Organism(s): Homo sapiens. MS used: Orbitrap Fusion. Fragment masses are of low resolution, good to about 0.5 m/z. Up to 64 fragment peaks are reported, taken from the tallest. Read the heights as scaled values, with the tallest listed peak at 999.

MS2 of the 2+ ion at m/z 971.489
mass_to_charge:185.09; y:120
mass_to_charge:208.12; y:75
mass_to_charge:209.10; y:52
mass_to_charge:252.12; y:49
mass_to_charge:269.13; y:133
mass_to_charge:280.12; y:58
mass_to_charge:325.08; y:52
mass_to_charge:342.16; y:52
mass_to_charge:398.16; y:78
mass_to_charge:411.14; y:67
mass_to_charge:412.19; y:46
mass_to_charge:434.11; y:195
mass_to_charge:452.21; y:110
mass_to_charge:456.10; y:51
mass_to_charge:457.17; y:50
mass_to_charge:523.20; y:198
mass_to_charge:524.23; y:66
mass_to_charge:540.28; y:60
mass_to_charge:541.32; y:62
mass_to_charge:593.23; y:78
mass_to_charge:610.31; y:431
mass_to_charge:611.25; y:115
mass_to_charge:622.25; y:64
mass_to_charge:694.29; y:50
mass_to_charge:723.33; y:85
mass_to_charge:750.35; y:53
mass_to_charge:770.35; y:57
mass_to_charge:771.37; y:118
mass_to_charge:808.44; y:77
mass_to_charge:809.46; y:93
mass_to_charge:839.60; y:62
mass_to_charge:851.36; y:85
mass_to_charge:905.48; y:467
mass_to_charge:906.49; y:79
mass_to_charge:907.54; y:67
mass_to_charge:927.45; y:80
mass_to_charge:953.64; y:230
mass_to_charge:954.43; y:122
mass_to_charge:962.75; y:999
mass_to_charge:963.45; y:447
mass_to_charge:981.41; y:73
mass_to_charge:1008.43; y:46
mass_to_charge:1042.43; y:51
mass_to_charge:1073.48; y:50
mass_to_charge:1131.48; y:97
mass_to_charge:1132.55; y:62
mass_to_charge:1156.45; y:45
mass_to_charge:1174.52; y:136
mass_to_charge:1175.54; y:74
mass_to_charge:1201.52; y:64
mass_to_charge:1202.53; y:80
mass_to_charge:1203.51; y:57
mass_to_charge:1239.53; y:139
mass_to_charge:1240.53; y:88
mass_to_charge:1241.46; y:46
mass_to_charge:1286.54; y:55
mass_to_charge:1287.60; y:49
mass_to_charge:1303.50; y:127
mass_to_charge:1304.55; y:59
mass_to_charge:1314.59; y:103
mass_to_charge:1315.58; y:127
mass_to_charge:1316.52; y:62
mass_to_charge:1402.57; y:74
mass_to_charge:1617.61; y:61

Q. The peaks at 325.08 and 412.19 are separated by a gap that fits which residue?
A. For a gap of 87.11, the match is serine (S), with residue mass 87.03.

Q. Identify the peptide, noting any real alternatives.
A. QPVSGAVEGK(+8.01)EELPDENK(+8.01)
How sure: 0.99
Lower-ranked matches: none close

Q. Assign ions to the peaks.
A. [(962.75, "p-H2O++"), (610.31, "y5+"), (523.20, "b6-NH3+"), (1174.52, "y10+"), (269.13, "y2+"), (1303.50, "y11+"), (1315.58, "b13-NH3+"), (611.25, "y5+ 13C"), (452.21, "b5-NH3+"), (1314.59, "b13-H2O+"), (809.46, "y15++"), (723.33, "y6+"), (1202.53, "b12-NH3+"), (593.23, "y5-NH3+"), (398.16, "y3+"), (808.44, "b9-NH3+"), (208.12, "b2-H2O+"), (1175.54, "y10+ 13C"), (1402.57, "y12+"), (981.41, "y8+"), (524.23, "b6-NH3+ 13C"), (1201.52, "b12-H2O+"), (622.25, "b7-NH3+"), (1316.52, "b13-NH3+ 13C"), (1617.61, "y15+"), (540.28, "b6+"), (1304.55, "y11+ 13C"), (1203.51, "b12-NH3+ 13C"), (1286.54, "y11-NH3+"), (750.35, "b8-H2O+"), (325.08, "b3+"), (1073.48, "b11-NH3+"), (1287.60, "y11-NH3+ 13C"), (252.12, "y2-NH3+"), (412.19, "b4+"), (1156.45, "y10-H2O+")]

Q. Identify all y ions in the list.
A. y2, y3, y5, y6, y8, y10, y11, y12 and y15.